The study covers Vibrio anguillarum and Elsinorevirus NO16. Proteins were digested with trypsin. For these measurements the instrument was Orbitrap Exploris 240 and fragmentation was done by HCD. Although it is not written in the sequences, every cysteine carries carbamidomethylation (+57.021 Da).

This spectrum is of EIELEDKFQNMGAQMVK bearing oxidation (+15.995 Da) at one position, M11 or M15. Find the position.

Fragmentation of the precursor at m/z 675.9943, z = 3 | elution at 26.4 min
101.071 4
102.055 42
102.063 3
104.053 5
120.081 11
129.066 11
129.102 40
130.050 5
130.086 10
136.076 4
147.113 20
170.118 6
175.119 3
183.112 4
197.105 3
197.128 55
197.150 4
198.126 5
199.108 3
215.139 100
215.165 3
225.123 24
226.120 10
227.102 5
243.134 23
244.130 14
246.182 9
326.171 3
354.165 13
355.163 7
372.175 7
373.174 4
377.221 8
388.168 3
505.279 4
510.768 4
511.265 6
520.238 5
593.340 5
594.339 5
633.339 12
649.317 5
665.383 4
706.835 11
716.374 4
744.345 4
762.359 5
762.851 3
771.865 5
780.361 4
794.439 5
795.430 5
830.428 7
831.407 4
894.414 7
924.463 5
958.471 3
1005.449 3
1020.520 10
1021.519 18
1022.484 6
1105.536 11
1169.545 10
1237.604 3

Modified at M11: EIELEDKFQNM[+15.9949]GAQMVK. The assignment to M11 agrees with y3 at 377.221, y4 at 505.279 and y6 at 633.339, while the assignment to M15 does not.

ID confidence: 99%
Annotated peaks: y1 (147.113) | y2 (246.182) | y3 (377.221) | y4 (505.279) | y6 (633.339) | y8 (894.414) | y9 (1022.484) | y10 (1169.545) | y11²⁺ (649.317) | y12²⁺ (706.835) | b2 (243.134) | b3 (372.175) | y1-H2O (129.102) | y1-NH3 (130.086) | y7-CH4SO (716.374) | y9-CH4SO (958.471) | y9-NH3 (1005.449) | y13-H2O²⁺ (762.359) | y13-NH3²⁺ (762.851) | b2-H2O (225.123) | b3-H2O (354.165) | a1 (102.055) | a2 (215.139) | internal GA (129.066) | internal DK (244.130) | internal EDK-H2O (355.163) | internal EDK (373.174) | internal EDKF (520.238) | imm Q (101.071) | imm M (104.053) | imm F (120.081)